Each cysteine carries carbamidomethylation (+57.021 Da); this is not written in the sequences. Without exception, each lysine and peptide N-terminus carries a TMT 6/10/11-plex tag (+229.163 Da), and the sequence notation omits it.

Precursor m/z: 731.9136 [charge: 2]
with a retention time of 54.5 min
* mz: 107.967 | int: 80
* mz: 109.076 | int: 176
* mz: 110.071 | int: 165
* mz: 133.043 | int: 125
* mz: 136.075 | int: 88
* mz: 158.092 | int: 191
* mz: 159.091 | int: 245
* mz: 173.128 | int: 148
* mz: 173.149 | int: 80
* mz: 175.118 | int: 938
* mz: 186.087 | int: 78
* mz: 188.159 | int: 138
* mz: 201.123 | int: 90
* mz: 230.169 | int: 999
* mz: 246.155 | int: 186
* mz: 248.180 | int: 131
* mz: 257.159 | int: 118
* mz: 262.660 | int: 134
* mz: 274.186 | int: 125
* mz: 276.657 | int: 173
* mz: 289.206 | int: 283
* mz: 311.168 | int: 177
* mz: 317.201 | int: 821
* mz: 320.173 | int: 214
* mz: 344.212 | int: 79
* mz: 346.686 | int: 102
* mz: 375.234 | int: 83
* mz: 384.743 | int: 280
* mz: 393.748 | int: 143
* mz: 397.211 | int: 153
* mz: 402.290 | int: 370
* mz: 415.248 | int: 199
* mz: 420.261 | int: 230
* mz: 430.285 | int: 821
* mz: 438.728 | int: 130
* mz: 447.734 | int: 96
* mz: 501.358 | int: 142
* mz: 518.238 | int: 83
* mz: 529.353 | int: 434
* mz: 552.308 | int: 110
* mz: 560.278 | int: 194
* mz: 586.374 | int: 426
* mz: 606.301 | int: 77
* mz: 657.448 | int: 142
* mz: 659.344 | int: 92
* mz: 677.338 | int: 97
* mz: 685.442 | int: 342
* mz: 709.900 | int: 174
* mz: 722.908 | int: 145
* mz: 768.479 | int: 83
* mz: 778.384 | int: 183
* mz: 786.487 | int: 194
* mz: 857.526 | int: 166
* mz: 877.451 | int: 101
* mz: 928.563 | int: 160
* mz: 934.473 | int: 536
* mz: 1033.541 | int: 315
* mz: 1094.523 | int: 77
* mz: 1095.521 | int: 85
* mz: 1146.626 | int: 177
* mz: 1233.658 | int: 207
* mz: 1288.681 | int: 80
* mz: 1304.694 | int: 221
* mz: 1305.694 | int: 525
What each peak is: y1 175.118 | y2 274.186 | y3 375.234 | y5 606.301 | y6 677.338 | y7 778.384 | y8 877.451 | y9 934.473 | y10 1033.541 | y11 1146.626 | b1 317.201 | b2 430.285 | b3 529.353 | b4 586.374 | b5 685.442 | b6 786.487 | b7 857.526 | b8 928.563 | y1-NH3 158.092 | y2-NH3 257.159 | y4-NH3 518.238 | b6-H2O 768.479 | a1 289.206 | a2 402.290 | a3 501.358 | a5 657.448 | parent-H2O(2+) 722.908 | VT-CO internal 173.128 | VT internal 201.123 | C(cam) immonium 133.043 | cleaved tag 230.169
Top candidate: SLVGVTAACTVR - 0.99
Mass error: -3.4 ppm | Explained intensity: 63% | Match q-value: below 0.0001

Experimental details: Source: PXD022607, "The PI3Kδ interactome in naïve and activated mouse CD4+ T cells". The sample comes from Mus musculus. Experimental condition: material: CD4+ T cell blasts; extract: streptavidin affinity purification; mixed: p110δ-AviTag vs control pull-down, unstimulated vs TCR-stimulated. Digested with trypsin. MS instrument: Q Exactive Plus | fragmentation: HCD.